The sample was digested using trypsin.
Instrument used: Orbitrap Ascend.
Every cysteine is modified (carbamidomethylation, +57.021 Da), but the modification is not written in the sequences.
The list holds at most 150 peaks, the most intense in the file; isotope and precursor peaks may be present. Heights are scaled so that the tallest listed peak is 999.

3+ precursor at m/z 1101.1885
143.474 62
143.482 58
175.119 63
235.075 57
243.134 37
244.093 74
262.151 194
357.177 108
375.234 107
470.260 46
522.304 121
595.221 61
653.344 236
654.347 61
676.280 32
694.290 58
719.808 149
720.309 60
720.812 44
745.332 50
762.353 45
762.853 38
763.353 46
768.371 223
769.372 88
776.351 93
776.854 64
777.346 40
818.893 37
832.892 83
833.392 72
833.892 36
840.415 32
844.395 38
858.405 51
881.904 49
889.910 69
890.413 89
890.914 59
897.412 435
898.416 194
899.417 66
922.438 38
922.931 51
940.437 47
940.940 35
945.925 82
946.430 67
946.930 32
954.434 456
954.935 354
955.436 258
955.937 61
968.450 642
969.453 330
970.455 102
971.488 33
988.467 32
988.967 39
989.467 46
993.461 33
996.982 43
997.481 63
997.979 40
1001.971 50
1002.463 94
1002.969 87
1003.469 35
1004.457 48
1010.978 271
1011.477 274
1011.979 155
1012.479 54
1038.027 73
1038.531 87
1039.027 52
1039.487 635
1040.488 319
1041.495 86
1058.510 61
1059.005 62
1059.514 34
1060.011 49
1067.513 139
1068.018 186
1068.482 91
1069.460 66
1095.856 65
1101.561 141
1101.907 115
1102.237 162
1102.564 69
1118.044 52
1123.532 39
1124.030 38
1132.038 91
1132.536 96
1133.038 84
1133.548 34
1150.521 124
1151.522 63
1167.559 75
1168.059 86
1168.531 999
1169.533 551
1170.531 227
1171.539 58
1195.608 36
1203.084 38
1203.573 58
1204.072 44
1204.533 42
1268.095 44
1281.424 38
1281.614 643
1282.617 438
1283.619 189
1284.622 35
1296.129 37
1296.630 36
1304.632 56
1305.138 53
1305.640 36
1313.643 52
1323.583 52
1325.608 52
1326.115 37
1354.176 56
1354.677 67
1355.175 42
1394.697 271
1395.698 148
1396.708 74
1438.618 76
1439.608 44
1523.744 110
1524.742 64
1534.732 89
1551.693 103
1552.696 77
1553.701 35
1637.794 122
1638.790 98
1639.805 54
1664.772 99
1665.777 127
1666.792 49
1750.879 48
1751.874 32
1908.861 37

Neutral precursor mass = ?
3300.544 Da, where the mass equals 3 times (m/z − 1.00728).

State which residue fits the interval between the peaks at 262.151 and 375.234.
The step is 113.083; leucine or isoleucine (L/I) has residue mass 113.084 and matches it.

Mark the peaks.
175.119 y1
262.151 y2
375.234 y3
522.304 y4
653.344 y5
768.371 y6
897.412 y7
968.450 y8
1039.487 y9
1168.531 y10
1281.614 y11
1394.697 y12
1523.744 y13
1637.794 y14
1750.879 y15
1195.608 y21++
1304.632 y22++
1354.176 y23++
235.075 b2
595.221 b5
694.290 b6
1323.583 b11
1438.618 b12
719.808 b12++
1551.693 b13
776.351 b13++
1664.772 b14
832.892 b14++
889.910 b15++
954.434 b16++
1010.978 b17++
1067.513 b18++
1132.038 b19++
1167.559 b20++
1203.084 b21++
1150.521 y10-H2O
1296.129 y22-NH3++
676.280 b6-H2O
1004.457 b8-CH4SO
945.925 b16-NH3++
1001.971 b17-H2O++
1002.463 b17-NH3++
1058.510 b18-H2O++
1123.532 b19-NH3++
243.134 internal-EL
244.093 internal-NE
357.177 internal-LNE
470.260 internal-ILNE
654.347 y5 M+1
720.309 b12++ M+1
720.812 b12++ M+2
769.372 y6 M+1
776.854 b13++ M+1
833.392 b14++ M+1
833.892 b14++ M+2
890.413 b15++ M+1
890.914 b15++ M+2
898.416 y7 M+1
899.417 y7 M+2
946.430 b16-NH3++ M+1
946.930 b16-NH3++ M+2
954.935 b16++ M+1
955.436 b16++ M+2
955.937 b16++ M+3
969.453 y8 M+1
970.455 y8 M+2
1002.969 b17-NH3++ M+1
1003.469 b17-NH3++ M+2
1011.477 b17++ M+1
1011.979 b17++ M+2
1012.479 b17++ M+3
1040.488 y9 M+1
1041.495 y9 M+2
1059.005 b18-H2O++ M+1
1059.514 b18-H2O++ M+2
1060.011 b18-H2O++ M+3
1068.018 b18++ M+1
1124.030 b19-NH3++ M+1
1132.536 b19++ M+1
1133.038 b19++ M+2
1133.548 b19++ M+3
1151.522 y10-H2O M+1
1168.059 b20++ M+1
1169.533 y10 M+1
1170.531 y10 M+2
1171.539 y10 M+3
1282.617 y11 M+1
1283.619 y11 M+2
1284.622 y11 M+3
1296.630 y22-NH3++ M+1
1305.138 y22++ M+1
1305.640 y22++ M+2
1354.677 y23++ M+1
1355.175 y23++ M+2
1395.698 y12 M+1
1396.708 y12 M+2
1524.742 y13 M+1
1552.696 b13 M+1
1553.701 b13 M+2
1638.790 y14 M+1
1639.805 y14 M+2
1665.777 b14 M+1
1666.792 b14 M+2
1751.874 y15 M+1

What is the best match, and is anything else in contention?
1) SM[+15.9949]CSLVW[+31.9898]RPSADILNELIEAAEDMFISR (good)

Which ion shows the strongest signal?
The ion at m/z 1168.531 is y10, corresponding to the last 10 residues (EAAEDMFISR), charge 1+.